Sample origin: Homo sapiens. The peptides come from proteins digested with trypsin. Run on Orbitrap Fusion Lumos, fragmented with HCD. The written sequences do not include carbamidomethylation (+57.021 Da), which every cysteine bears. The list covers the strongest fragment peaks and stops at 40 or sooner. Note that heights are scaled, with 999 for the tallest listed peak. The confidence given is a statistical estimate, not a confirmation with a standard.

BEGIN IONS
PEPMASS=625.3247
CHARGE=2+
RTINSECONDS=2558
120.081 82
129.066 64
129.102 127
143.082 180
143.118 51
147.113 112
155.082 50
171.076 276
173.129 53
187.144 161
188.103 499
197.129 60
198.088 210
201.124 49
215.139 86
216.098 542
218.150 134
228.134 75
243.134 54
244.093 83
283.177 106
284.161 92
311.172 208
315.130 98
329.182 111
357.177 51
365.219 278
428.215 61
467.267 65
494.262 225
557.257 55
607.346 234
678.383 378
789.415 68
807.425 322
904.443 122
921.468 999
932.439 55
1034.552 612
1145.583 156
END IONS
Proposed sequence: NTLNEALEFAK
Probability correct: 99%
Formula: C55H88N14O19
Theoretical neutral mass: 1248.6350 Da
Precursor error: -0.1 ppm
Intensity explained: 83%
Bonds covered: 9 of 10
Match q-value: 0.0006
Precursor neutral mass: 1248.635 Da
Order taken from the database: N1-T2
Identified fragments:
120.081	F immonium
129.102	y1-H2O
147.113	y1
187.144	int TL-CO
188.103	a2
197.129	int TL-H2O
198.088	b2-H2O
201.124	y2-NH3
215.139	int TL
216.098	b2
218.150	y2
228.134	int LN
243.134	int LE
244.093	int NE
311.172	b3-H2O
315.130	int NEA
329.182	b3
357.177	int LNE
365.219	y3
428.215	int LNEA
494.262	y4
607.346	y5
678.383	y6
789.415	y7-H2O
807.425	y7
904.443	y8-NH3
921.468	y8
1034.552	y9